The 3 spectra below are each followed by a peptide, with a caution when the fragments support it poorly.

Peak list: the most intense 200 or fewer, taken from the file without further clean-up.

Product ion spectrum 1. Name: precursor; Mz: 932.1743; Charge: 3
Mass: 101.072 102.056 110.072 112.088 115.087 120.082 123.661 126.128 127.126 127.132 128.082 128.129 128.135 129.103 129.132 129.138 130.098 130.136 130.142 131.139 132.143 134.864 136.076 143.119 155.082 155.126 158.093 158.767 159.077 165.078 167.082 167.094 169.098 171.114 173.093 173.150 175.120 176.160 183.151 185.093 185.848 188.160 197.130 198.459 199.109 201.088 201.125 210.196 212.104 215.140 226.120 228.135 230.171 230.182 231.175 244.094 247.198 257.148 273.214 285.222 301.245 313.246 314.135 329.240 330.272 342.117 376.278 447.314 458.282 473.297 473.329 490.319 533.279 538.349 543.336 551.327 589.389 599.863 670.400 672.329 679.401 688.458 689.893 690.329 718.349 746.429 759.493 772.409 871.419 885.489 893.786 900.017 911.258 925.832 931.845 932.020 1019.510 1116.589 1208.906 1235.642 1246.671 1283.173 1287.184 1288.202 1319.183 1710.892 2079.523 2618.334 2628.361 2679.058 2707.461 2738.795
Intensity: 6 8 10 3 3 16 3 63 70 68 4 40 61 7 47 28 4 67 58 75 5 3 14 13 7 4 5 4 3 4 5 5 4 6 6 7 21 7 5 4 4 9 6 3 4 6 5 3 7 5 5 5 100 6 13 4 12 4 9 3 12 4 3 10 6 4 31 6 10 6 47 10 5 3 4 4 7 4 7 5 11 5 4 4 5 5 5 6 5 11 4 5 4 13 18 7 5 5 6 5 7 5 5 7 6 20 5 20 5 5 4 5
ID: none found

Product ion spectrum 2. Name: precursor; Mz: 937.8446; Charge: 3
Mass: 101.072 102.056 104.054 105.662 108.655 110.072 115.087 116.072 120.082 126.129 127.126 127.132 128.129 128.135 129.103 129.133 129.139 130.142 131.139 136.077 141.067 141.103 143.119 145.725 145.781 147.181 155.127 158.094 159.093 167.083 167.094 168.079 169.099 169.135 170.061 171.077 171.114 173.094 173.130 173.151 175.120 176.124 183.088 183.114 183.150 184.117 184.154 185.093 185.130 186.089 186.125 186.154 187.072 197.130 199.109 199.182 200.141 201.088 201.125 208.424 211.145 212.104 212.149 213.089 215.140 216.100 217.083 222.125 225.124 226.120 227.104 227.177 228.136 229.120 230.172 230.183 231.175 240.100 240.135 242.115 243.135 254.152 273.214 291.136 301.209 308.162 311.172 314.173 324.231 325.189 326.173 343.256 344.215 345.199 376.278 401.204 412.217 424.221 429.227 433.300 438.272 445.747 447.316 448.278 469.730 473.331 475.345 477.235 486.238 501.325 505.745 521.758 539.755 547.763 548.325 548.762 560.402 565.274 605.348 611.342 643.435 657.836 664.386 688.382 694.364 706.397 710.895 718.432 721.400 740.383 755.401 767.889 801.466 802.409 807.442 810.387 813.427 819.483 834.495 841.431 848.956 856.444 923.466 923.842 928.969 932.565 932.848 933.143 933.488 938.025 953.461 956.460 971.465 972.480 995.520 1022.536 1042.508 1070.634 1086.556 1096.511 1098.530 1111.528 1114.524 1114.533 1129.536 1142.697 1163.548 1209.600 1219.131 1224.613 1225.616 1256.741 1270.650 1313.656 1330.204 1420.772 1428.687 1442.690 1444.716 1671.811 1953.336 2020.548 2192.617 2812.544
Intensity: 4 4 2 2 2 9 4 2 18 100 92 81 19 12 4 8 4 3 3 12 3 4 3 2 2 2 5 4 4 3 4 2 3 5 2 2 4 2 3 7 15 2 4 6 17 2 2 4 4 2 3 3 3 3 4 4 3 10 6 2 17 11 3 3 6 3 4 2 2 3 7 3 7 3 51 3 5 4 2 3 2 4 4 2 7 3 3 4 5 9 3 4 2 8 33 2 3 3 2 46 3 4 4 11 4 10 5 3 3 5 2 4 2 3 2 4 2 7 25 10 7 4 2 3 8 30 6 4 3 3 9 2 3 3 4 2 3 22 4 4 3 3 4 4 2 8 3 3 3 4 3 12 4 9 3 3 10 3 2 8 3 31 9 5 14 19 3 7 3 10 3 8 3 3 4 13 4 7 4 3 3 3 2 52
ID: no reliable match

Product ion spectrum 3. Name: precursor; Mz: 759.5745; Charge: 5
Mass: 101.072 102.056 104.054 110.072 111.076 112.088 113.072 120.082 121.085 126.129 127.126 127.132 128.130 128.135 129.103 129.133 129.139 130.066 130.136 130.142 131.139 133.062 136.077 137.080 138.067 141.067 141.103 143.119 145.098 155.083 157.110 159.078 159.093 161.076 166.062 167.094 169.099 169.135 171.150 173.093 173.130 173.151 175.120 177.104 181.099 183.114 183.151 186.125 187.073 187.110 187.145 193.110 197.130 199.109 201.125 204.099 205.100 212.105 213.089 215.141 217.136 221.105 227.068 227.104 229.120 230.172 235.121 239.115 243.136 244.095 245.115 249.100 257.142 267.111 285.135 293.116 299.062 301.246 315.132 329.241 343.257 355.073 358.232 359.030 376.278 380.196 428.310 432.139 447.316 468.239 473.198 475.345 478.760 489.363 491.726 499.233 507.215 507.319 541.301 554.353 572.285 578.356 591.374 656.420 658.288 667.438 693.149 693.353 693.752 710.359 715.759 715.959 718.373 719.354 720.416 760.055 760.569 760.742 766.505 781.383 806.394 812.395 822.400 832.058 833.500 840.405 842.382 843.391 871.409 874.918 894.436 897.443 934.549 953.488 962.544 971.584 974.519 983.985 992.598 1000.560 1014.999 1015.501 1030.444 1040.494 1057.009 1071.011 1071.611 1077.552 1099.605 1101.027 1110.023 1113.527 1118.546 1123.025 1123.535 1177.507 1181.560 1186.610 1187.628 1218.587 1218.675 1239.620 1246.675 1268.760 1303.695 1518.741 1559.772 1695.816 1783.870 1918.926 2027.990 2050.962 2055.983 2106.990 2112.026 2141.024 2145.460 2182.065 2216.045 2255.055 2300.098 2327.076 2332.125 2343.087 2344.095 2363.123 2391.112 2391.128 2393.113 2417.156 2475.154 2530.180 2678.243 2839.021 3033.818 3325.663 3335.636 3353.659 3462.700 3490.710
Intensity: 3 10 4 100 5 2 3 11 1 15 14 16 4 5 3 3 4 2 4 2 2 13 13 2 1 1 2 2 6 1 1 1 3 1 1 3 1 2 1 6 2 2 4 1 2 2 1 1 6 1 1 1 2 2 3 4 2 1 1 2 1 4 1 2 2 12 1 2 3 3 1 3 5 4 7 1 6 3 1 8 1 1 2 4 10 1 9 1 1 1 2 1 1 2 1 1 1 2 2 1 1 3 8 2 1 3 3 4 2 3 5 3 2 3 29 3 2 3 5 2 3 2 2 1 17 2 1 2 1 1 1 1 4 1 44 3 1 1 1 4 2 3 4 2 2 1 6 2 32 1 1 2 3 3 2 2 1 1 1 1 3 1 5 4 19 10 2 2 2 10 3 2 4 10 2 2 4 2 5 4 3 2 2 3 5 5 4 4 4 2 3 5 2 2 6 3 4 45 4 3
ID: no confident match

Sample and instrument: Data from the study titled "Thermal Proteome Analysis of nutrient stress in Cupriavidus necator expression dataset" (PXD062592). The analysed material came from Cupriavidus necator H16. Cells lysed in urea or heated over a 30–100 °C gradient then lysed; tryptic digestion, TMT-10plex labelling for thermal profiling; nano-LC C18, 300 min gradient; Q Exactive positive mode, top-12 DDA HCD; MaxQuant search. Cleaved with trypsin. Measured on Q Exactive. The software merged each recognised isotope cluster into one peak at charge 1.